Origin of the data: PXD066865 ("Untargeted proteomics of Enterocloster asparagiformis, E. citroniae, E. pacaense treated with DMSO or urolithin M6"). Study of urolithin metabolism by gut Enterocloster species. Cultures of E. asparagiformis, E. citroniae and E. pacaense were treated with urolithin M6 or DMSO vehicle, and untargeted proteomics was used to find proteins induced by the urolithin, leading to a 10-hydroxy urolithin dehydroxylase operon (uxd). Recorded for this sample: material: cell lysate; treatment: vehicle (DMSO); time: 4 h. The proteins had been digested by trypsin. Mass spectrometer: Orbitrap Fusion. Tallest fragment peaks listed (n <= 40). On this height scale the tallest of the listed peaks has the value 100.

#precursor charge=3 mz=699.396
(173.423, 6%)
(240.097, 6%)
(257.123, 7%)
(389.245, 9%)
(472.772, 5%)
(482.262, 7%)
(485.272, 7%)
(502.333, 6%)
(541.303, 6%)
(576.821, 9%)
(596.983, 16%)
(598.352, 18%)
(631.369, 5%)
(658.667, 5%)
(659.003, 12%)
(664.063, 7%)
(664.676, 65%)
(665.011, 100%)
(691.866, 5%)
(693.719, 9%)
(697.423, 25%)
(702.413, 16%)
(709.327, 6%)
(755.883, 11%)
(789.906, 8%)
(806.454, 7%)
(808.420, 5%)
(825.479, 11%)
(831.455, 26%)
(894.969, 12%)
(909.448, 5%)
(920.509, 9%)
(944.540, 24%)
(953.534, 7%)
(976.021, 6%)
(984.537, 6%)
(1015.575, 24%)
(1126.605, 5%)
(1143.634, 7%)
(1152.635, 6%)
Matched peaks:
389.25,y3
502.33,y4
631.37,y5
702.41,y6
831.46,y7
944.54,y8
472.77,y8 2+
1015.58,y9
1143.63,y10
806.45,y14 2+
920.51,y16 2+
984.54,y17 2+
485.27,b4
598.35,b5
697.42,b6
825.48,b7
953.53,b8
541.30,b9 2+
1152.64,b10
576.82,b10 2+
1126.61,y10-NH3
691.87,y12-NH3 2+
976.02,y17-NH3 2+
693.72,parent-NH3 3+
257.12,int(QQ)
Candidates: {"KQEVLVQQQALEAEINKK": "99%"}
Modifications: none | Elemental formula: C91H158N26O30 | Theoretical neutral mass: 2095.1637 Da | Share of listed intensity explained: 50% | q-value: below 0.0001 | Residues the ladder does not order: E3-V4, N16-K18